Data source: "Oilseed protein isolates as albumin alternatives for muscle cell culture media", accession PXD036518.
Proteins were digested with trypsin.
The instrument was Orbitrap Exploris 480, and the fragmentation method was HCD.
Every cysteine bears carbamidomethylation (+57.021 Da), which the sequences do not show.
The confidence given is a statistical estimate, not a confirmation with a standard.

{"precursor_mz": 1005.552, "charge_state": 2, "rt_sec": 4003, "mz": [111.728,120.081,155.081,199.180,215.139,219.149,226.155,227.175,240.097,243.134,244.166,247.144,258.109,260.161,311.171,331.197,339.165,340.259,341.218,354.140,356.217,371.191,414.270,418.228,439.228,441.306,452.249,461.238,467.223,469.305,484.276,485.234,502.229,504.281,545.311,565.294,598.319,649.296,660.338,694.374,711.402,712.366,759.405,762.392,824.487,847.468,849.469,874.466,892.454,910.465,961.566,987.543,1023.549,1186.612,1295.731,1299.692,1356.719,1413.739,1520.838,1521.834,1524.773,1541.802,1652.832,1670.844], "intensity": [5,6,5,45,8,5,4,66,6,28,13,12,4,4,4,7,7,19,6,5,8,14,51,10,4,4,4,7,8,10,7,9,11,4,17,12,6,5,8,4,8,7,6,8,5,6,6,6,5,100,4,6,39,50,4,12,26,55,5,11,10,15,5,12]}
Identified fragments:
ion	m/z
y2+	244.166
y3+	331.197
y4+	418.228
y5+	565.294
y6+	712.366
y8+	910.465
y9+	1023.549
y10+	1186.612
y11+	1299.692
y12+	1356.719
y13+	1413.739
y14+	1541.802
y15+	1670.844
b2+	227.175
b3+	340.259
b4+	469.305
b7+	711.402
b8+	824.487
b9+	987.543
y2-H2O+	226.155
y14-NH3+	1524.773
y14-H2O++	762.392
y15-H2O+	1652.832
b7-NH3+	694.374
a2+	199.180
a4+	441.306
int. IE-CO	215.139
int. EQ-H2O	240.097
int. IE	243.134
int. EQ	258.109
int. IIE	356.217
int. IEQ	371.191
int. IIEQ	484.276
imm(F)	120.081
Peptide call: LIIEQGGLYLPTFFSSPK
Confidence: almost certain, 99%
PTMs: none
Cleavages seen: 14 of 17
Order not shown by the fragments: P11-T12, P17-K18